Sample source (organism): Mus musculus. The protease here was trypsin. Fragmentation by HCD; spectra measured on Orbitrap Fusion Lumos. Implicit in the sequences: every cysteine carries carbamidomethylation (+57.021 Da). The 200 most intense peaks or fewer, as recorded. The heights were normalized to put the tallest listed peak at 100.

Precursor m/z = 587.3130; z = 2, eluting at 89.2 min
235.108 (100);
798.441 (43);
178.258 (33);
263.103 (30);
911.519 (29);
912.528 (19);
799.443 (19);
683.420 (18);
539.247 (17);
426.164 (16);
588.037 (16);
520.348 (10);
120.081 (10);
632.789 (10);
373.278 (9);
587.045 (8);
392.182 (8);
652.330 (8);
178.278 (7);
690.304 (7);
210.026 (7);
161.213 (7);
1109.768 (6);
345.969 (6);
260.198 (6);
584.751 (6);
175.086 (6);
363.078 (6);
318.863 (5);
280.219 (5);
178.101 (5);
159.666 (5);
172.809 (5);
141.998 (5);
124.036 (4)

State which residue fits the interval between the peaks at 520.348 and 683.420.
The gap amounts to 163.072; the matching residue is tyrosine (Y) at residue mass 163.063.

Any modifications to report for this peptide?
No, none.

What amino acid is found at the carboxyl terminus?
Lysine, i.e. K.

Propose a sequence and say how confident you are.
DFIDYFLIK
P(correct): 0.99

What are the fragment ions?
120.08 is F immonium; 235.11 is a2+; 260.20 is y2+; 263.10 is b2+; 373.28 is y3+; 392.18 is internal IDY; 426.16 is internal DYF; 520.35 is y4+; 539.25 is internal FIDY; 683.42 is y5+; 798.44 is y6+; 799.44 is y6+ isotope; 911.52 is y7+; 912.53 is y7+ isotope

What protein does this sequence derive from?
Cytochrome P450 2C38 (Cyp2c38, P56655), residues 262 to 270; it is shared, with other genes numbering 2.

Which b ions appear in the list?
b2.